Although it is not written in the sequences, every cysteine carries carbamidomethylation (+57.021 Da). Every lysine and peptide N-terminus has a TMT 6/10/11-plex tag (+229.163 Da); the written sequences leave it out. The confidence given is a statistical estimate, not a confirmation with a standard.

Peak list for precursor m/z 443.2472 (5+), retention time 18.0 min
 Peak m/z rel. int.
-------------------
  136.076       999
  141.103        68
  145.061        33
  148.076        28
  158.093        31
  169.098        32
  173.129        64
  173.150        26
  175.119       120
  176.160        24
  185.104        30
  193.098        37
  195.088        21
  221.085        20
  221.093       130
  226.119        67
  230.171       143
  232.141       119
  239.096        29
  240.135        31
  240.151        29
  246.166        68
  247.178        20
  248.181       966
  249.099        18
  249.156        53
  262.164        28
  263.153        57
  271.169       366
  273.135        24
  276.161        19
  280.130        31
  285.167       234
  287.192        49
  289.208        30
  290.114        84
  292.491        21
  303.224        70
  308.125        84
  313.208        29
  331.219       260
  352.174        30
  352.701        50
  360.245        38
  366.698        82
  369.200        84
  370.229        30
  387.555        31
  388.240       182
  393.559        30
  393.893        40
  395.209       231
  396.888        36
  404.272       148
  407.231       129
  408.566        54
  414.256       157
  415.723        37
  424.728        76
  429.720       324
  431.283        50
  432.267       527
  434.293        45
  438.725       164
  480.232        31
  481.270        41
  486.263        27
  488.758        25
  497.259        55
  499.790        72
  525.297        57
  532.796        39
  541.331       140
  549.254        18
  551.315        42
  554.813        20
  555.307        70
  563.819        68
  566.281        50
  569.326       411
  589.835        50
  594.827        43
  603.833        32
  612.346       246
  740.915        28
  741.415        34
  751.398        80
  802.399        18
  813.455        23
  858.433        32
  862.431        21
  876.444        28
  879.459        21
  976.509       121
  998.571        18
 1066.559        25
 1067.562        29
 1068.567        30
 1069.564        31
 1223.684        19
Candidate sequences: no reliable match
Precursor neutral mass: 2211.200 Da

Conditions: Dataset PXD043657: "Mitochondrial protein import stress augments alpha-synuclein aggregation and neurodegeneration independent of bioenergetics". The sample comes from Mus musculus. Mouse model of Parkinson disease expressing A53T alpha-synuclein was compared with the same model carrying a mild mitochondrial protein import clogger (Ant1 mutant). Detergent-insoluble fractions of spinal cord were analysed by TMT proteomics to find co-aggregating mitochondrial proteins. Peptides were produced with trypsin as the protease. Run on Orbitrap Fusion Lumos.